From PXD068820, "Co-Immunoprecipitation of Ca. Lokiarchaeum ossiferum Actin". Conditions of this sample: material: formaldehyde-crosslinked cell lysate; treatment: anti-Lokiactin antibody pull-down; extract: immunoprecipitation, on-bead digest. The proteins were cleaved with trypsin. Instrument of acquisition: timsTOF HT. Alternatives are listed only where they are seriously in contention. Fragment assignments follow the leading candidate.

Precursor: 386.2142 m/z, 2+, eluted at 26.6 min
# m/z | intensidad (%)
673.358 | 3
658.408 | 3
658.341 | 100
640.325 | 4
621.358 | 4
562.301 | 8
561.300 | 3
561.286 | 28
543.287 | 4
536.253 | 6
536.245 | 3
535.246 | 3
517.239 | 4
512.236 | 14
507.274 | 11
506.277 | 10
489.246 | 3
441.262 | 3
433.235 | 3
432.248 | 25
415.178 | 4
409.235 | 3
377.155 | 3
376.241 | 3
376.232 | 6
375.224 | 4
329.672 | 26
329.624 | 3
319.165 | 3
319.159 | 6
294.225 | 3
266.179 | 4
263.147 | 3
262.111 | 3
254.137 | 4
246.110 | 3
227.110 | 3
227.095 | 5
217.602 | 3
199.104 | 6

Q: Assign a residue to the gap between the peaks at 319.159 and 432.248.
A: They sit 113.089 apart, and that matches leucine or isoleucine (L/I) (residue mass 113.084).

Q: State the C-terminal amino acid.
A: K = lysine.

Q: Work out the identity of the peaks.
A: y3 (319.159); y4 (432.248); y5 (561.286); y6 (658.341); y6 2+ (329.672); y5-H2O (543.287); y6-H2O (640.325); internal-ELGD (415.178); internal-PELGD (512.236)

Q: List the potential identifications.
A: IPELGDK
Certainty: 0.95

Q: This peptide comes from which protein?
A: DNA-directed RNA polymerase subunit beta (NEF87_002137, A0ABY6HSL7), residues 882 to 888.

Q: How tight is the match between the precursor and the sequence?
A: The calculated m/z is 386.2160, so the error is -4.6 ppm.

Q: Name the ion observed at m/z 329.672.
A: Identity of m/z 329.672: y6 2+ - the last 6 residues (PELGDK), charge 2+.

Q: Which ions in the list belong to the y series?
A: y3, y4, y5 and y6.